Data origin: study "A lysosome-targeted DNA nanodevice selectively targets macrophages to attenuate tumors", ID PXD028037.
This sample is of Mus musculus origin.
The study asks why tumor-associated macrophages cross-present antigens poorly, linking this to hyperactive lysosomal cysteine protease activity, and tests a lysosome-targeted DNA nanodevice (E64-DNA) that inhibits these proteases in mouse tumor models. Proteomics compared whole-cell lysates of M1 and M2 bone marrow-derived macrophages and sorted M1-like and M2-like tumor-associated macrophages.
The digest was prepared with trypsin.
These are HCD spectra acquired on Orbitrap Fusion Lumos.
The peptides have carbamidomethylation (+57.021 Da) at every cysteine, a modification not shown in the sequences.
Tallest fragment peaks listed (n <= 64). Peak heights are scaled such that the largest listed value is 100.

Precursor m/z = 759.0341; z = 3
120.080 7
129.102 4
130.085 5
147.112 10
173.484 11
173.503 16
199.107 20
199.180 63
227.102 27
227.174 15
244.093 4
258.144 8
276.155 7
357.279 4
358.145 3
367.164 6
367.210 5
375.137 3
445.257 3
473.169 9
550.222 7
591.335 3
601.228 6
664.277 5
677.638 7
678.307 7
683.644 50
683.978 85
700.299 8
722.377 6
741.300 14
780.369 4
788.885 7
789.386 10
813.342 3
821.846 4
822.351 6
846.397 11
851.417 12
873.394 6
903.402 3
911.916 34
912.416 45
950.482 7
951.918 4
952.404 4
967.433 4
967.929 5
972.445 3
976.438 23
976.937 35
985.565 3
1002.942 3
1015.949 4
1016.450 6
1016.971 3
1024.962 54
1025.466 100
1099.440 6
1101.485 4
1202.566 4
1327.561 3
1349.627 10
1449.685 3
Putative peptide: LIPEMDQVFTEVEMTTLEK plus a sodium ion in place of a proton (+21.982 Da), site not determined
Probability correct: 90%
Protein match: Hypoxia up-regulated protein 1 (Hyou1, Q9JKR6)
Protein positions: 841-859
Protein's organism: Mus musculus
Observed mass: 2274.080 Da
Explained peaks: 147.11 is y1 +K; 276.16 is y2 +E; 591.34 is y5 +TTL; 722.38 is y6 +M; 851.42 is y7 +E; 950.48 is y8 +V; 1202.57 is y10 +TE[Cation:Na]; 1349.63 is y11 +F; 788.89 is y13^2 +QV; 846.40 is y14^2 +D; 911.92 is y15^2 +M; 976.44 is y16^2 +E; 1024.96 is y17^2 +P; 683.64 is y17^3; 227.17 is b2 +LI; 129.10 is y1-18; 130.09 is y1-17; 258.14 is y2-18; 780.37 is y13-17^2; 903.40 is y15-17^2; 967.43 is y16-18^2; 967.93 is y16-17^2; 1015.95 is y17-18^2; 1016.45 is y17-17^2; 199.18 is a2; 358.15 is PEM internal; 473.17 is PEMD internal; 601.23 is PEMDQ internal; 700.30 is PEMDQV internal; 120.08 is imm F; 683.98 is y17^3 iso1; 789.39 is y13^2 iso1; 912.42 is y15^2 iso1; 976.94 is y16^2 iso1; 1025.47 is y17^2 iso1